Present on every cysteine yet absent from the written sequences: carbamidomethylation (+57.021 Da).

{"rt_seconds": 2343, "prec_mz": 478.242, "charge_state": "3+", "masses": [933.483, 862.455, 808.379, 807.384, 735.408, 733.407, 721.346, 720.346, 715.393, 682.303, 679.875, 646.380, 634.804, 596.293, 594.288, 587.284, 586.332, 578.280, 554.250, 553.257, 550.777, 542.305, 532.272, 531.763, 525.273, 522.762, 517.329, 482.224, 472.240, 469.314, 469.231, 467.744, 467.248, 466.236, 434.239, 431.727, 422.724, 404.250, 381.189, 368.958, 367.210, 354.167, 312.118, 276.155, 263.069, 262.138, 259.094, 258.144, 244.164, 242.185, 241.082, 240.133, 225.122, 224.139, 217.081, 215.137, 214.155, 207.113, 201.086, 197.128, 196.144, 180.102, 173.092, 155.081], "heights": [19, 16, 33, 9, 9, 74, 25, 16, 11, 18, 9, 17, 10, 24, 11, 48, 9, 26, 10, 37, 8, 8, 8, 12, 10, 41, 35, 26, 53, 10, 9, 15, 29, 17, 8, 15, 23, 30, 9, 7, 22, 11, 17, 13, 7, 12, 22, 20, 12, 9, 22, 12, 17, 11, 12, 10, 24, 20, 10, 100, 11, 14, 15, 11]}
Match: QLEEAESELKEK - 0.99
Chemical formula: C60H101N15O25 | Bonds covered: 9 of 11 | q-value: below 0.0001 | Neutral mass: 1431.704 Da | Stretches of unproven order: Q1-L2, E11-K12
What each peak is: 173.092 int. EA-CO, 201.086 int. EA, 214.155 a2, 217.081 int. ES, 224.139 b2-H2O, 225.122 b2-NH3, 241.082 int. EE-H2O, 242.185 int. LK, 258.144 y2-H2O, 259.094 int. EE, 276.155 y2, 354.167 b3-NH3, 367.210 y6^2, 404.250 y3, 422.724 y7-H2O^2, 431.727 y7^2, 467.248 y8^2, 472.240 p-H2O^3, 482.224 b4-H2O, 517.329 y4, 522.762 y9-H2O^2, 531.763 y9^2, 553.257 b5-H2O, 554.250 b5-NH3, 587.284 y10-H2O^2, 596.293 y10^2, 634.804 b11-H2O^2, 646.380 y5, 682.303 b6-H2O, 715.393 y6-H2O, 733.407 y6, 862.455 y7, 933.483 y8

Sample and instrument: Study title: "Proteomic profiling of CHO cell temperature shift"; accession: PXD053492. Species: Cricetulus griseus. Experimental condition: strain: CHO-K1 (monoclonal antibody producing); material: cells; medium: SFM-II; treatment: temperature shift to 31 °C. For digestion, trypsin was used. MS2 spectra: HCD, acquired on Orbitrap Eclipse.